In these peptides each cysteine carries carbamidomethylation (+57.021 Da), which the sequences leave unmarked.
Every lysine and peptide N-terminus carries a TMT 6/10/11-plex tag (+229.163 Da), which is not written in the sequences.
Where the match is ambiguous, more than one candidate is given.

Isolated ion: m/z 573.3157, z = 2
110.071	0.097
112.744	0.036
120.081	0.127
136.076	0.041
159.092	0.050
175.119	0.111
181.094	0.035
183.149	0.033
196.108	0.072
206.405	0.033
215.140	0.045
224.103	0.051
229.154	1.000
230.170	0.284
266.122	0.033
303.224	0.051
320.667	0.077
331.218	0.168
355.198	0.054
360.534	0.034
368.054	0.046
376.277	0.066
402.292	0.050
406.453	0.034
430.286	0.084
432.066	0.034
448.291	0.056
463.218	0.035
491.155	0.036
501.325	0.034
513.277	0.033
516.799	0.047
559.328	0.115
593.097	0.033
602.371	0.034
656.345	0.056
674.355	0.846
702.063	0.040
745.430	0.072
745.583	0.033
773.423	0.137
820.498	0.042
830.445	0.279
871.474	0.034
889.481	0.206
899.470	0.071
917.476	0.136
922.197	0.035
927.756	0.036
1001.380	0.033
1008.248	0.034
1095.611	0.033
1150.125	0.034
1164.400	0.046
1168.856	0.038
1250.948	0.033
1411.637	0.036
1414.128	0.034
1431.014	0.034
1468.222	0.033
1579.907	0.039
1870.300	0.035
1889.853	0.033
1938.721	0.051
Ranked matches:
1) TVEDVGSPL (confidence 0.99)
Modified residues: only the fixed ones; Elemental formula: C47[13C]4H85N10[15N]O18; Calculated mass: 1144.6179 Da; Intensity explained: 63%; Backbone bonds with an ion: 7 of 8; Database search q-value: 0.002; Organism: Homo sapiens; Cleavage: one end was not made by the enzyme; Order not shown by the fragments: P8-L9
Assignments: 229.154 = y2; 230.170 = whole tag; 303.224 = a1; 331.218 = b1; 355.198 = y4-H2O; 402.292 = a2; 430.286 = b2; 559.328 = b3; 656.345 = b4-H2O; 674.355 = b4; 745.430 = a5; 773.423 = b5; 830.445 = b6; 889.481 = a7; 899.470 = b7-H2O; 917.476 = b7

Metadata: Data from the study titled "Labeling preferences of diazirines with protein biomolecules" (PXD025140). This one is from Homo sapiens. Conditions of this sample: strain: SK-N-SH; material: cells; extract: streptavidin enrichment of probe-labelled proteins, tryptic peptides; fraction: fraction 2. Peptides were generated by digestion with trypsin. Instrument and fragmentation method: Orbitrap Fusion, HCD.